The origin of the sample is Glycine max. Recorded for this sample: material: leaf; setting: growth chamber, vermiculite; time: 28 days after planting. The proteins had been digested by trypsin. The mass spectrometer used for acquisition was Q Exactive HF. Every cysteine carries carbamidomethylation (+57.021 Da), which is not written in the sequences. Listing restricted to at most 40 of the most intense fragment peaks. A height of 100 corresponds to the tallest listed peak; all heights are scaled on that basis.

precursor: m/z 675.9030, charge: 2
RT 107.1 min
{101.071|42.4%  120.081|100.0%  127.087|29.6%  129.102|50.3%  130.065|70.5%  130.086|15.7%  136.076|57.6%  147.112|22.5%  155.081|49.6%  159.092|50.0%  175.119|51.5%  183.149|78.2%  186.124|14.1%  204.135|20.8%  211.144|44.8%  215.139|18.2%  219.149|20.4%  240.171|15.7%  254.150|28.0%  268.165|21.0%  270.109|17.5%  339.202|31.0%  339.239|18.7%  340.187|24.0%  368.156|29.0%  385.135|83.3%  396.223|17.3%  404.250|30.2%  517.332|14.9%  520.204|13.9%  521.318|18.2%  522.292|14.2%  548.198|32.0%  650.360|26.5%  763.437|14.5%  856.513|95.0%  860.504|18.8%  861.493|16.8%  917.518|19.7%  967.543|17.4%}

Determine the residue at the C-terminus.
Lysine, i.e. K.

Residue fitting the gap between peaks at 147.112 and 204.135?
The match is glycine (G): gap 57.023, residue mass 57.021.

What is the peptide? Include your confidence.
{"VGPLQPLEISLGK": 0.99}

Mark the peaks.
ion	m/z
y1	147.112
y2	204.135
y4	404.250
y5	517.332
y8	856.513
b3	254.150
y1-NH3	130.086
y2-H2O	186.124
y9-NH3	967.543
a2	129.102
int. GPL	268.165
int. PLQ	339.202
int. PLE	340.187
int. GPLQ	396.223
imm Q	101.071

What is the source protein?
Plastid lipid-associated protein/fibrillin conserved domain-containing protein (LOC100785302, I1K5F3), residues 201 to 213; the same sequence is also encoded elsewhere (other genes: 1).

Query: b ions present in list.
b3.

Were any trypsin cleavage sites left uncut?
There are none.